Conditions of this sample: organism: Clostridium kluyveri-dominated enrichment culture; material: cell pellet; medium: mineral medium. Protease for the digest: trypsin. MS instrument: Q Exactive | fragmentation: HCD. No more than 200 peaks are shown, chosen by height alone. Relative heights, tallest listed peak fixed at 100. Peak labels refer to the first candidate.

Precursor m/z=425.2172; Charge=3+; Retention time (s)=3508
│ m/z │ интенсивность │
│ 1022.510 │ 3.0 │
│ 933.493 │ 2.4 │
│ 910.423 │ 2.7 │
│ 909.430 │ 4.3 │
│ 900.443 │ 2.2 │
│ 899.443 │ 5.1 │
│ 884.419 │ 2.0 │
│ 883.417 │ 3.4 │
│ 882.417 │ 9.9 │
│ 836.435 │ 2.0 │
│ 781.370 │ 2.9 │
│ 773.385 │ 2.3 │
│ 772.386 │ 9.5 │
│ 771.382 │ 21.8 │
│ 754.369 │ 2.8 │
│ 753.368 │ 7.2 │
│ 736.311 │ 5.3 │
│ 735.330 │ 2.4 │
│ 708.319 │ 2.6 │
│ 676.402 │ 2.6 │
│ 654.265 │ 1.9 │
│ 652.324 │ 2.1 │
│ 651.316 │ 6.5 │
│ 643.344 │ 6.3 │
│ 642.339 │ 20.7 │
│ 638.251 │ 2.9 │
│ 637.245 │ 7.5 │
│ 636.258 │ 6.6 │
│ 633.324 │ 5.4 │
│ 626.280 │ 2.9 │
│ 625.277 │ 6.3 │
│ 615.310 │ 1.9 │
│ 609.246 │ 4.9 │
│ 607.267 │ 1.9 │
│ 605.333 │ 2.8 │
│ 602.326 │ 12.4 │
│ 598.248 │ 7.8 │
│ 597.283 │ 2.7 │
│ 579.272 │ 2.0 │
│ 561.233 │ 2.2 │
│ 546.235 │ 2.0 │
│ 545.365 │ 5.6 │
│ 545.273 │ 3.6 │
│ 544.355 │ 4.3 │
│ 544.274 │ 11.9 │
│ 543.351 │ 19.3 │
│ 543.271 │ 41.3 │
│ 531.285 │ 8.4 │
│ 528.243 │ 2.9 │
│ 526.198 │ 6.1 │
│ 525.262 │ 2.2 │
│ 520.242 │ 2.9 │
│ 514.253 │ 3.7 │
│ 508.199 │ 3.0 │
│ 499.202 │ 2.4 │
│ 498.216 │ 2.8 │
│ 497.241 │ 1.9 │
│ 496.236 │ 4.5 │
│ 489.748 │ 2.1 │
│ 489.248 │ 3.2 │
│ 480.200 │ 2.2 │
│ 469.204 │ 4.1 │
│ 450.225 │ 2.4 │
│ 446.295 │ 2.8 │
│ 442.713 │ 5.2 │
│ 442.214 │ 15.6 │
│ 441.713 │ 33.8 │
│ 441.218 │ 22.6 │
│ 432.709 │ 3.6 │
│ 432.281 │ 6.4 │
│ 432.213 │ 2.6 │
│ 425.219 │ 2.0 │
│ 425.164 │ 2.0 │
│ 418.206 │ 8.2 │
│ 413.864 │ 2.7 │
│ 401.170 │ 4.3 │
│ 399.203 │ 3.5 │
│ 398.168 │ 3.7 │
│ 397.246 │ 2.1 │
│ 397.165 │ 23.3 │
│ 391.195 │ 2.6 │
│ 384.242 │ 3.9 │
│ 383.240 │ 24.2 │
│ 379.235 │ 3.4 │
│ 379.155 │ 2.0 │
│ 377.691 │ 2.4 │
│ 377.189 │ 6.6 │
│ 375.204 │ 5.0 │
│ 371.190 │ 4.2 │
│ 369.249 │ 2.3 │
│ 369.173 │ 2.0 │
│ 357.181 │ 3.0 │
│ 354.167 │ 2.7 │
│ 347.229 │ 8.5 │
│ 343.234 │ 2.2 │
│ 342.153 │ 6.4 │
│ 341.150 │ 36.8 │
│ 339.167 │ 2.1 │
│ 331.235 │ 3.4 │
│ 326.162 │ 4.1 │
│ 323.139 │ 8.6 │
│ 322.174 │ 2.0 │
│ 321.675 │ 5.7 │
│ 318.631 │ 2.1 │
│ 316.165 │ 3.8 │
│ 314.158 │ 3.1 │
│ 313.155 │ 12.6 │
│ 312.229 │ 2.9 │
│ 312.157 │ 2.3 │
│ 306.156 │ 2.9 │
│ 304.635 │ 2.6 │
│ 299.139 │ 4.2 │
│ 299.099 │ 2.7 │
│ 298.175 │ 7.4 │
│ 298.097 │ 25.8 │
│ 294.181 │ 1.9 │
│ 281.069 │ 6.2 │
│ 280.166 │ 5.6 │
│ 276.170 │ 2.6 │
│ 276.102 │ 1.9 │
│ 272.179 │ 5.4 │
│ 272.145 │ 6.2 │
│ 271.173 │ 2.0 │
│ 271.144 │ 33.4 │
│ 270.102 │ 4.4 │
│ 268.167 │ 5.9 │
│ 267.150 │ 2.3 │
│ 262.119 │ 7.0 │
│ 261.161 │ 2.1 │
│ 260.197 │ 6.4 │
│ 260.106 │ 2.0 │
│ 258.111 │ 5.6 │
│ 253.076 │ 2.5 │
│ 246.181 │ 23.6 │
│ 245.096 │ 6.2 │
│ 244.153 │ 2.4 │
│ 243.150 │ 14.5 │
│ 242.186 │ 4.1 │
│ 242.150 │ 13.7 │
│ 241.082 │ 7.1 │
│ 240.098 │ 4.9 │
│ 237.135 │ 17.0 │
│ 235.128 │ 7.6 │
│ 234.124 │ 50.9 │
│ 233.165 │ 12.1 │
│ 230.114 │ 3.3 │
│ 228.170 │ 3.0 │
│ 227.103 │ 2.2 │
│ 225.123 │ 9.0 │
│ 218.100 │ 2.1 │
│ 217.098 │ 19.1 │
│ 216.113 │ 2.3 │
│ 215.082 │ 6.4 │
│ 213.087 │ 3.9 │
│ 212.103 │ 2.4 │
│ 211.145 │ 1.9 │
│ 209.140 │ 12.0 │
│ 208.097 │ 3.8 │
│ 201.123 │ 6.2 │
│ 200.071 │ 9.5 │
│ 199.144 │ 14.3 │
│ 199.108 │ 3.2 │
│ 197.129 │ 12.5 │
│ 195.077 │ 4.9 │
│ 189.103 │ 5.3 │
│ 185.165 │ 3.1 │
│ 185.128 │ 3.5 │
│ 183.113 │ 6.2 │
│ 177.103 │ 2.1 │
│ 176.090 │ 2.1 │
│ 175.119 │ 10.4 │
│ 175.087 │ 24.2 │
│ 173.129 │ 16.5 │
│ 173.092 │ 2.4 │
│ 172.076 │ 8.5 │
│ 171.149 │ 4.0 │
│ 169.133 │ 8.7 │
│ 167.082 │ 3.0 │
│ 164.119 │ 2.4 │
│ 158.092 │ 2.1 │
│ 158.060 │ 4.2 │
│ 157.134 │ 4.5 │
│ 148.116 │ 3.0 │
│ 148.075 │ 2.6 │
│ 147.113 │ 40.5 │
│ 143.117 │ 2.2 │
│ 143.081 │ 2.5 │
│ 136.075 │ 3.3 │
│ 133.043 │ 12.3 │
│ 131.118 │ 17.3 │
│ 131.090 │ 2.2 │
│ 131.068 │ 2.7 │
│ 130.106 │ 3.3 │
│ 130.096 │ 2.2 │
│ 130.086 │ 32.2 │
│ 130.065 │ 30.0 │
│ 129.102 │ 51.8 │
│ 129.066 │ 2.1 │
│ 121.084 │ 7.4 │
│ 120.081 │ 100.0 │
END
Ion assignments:
m/z 120.08: immonium F
m/z 121.08: immonium F 13C
m/z 129.10: y1-H2O
m/z 130.09: y1-NH3
m/z 133.04: immonium C(cam)
m/z 147.11: y1
m/z 148.12: y1 13C
m/z 228.17: y2-H2O
m/z 234.12: a2
m/z 235.13: a2 13C
m/z 246.18: y2
m/z 262.12: b2
m/z 321.68: y5^2
m/z 322.17: y5^2 13C
m/z 371.19: int(LQE)
m/z 375.20: b3
m/z 377.19: y6-H2O^2
m/z 377.69: y6-H2O^2 13C
m/z 383.24: y3
m/z 384.24: y3 13C
m/z 397.17: int(VC[+57.0215]H)
m/z 398.17: int(VC[+57.0215]H) 13C
m/z 425.22: p^3
m/z 441.22: y7-H2O^2
m/z 441.71: y7-NH3^2
m/z 442.21: y7-NH3^2 13C
m/z 442.71: y7-NH3^2 13C2
m/z 450.23: y7^2
m/z 496.24: int(VC[+57.0215]HV)
m/z 497.24: int(VC[+57.0215]HV) 13C
m/z 525.26: y4-H2O
m/z 543.27: y4
m/z 544.27: y4 13C
m/z 545.27: y4 13C2
m/z 642.34: y5
m/z 643.34: y5 13C
m/z 753.37: y6-H2O
m/z 754.37: y6-H2O 13C
m/z 771.38: y6
m/z 772.39: y6 13C
m/z 773.39: y6 13C2
m/z 882.42: y7-NH3
m/z 883.42: y7-NH3 13C
m/z 884.42: y7-NH3 13C2
m/z 899.44: y7
m/z 900.44: y7 13C
Possible peptides:
  NFLQEVC[+57.0215]HVK [near certain, 99%]
Mods: carbamidomethylation on C7; Monoisotopic mass: 1272.6285 Da; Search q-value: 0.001; Order taken from the database: N1-F2
Likely co-fragmented peptide: IKTPC[+57.0215]MLTAIK (3+, m/z 425.91): b2 242.19, y2 260.20, y3 331.24, b3 343.23, y4 432.28, y5 545.37, y6 676.40, y7 836.44, y8 933.49